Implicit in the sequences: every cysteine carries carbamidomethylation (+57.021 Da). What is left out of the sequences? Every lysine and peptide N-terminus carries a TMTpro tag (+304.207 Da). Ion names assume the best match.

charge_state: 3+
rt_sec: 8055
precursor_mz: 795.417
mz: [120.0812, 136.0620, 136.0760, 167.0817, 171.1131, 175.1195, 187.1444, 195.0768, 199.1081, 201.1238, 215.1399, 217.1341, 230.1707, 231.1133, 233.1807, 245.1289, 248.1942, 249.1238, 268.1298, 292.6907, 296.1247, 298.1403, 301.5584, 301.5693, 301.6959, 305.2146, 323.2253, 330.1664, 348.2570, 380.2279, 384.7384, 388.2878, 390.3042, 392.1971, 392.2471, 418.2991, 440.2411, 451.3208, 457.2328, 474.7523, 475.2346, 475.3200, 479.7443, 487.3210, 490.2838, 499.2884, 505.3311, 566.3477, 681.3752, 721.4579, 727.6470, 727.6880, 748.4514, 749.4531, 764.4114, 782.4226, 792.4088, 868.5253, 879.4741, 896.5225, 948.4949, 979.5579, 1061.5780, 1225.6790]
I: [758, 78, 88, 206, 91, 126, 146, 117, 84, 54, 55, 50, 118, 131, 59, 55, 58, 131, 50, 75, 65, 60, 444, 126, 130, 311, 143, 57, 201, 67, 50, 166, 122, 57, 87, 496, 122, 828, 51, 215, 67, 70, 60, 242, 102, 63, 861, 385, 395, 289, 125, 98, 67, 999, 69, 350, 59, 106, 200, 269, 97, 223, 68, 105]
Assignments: b4+ (749.4531); b2+ (505.3311); y1+ (451.3208); imm. F (120.0812); b1+ (418.2991); y3+ (681.3752); y2+ (566.3477); y4+ (782.4226); intact tag (305.2146); a4+ (721.4579); b5+ (896.5225); b2-H2O+ (487.3210); b6-H2O+ (979.5579); y6-H3PO4++ (474.7523); y5+ (879.4741); int. TL-CO (187.1444); int. FT-H2O (231.1133); int. FT (249.1238); y5++ (440.2411); a1+ (390.3042); a5+ (868.5253); b8+ (1225.6790); y6-H3PO4+ (948.4949); int. PT-CO (171.1131); int. PT (199.1081); y4-H2O+ (764.4114); y7-H3PO4+ (1061.5780); int. PFF (392.1971); int. TLD (330.1664); int. PF (245.1289); int. TL (215.1399); int. PF-CO (217.1341)
ID: LSPFFTLDLS[Phospho]PTDDK (confident)
PTMs: phosphorylation on S10
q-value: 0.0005
Source protein: Rho GTPase-activating protein 32 (Arhgap32, Q811P8)
Residues: 862-876
Neutral mass: 2383.229 Da
Order taken from the database: P3-F4, T6-D8, L9-S10

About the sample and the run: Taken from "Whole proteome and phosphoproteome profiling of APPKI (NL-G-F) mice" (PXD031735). The biological source of the sample is Mus musculus. Brain proteome and phosphoproteome of APP knock-in (NL-G-F) mice were profiled with TMT labelling and compared with wild type controls to understand molecular changes in amyloid pathology. Recorded for this sample: material: brain. Cleaved with trypsin. Spectra were acquired by HCD fragmentation; the instrument was Q Exactive HF.